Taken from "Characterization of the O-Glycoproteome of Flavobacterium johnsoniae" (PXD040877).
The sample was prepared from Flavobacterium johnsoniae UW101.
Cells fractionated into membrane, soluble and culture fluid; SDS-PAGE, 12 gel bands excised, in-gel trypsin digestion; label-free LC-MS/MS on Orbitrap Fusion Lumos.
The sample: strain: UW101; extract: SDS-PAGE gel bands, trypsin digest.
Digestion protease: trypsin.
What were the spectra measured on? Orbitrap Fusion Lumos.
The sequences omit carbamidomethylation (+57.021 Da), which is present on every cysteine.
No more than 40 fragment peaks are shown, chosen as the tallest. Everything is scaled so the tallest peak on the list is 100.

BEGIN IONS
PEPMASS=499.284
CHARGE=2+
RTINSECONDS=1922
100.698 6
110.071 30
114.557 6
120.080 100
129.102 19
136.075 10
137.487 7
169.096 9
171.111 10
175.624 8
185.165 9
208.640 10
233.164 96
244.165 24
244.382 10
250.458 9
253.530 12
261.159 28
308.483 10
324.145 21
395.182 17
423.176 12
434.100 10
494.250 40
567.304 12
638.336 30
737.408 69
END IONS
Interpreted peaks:
- imm F, 120.080
- a2, 233.164
- y6, 737.408
- internal-VAWH, 494.250
- y5, 638.336
- imm H, 110.071
- b2, 261.159
- y2, 244.165
- internal-WH, 324.145
- y1-H2O, 129.102
- internal-AWH, 395.182
- y4, 567.304
- internal-VA, 171.111
Leading candidate: FLVAWHPK
Probability correct: 0.99
Formula: C51H72N12O9 | Calculated mass: 996.5545 Da | Backbone bonds with an ion: 4 of 7 | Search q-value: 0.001 | From protein: Phosphatidylserine decarboxylase related protein (Fjoh_2597, A5FGP8) | Protein positions: 123-130 | Protein's organism: Flavobacterium johnsoniae | Neutral mass: 996.553 Da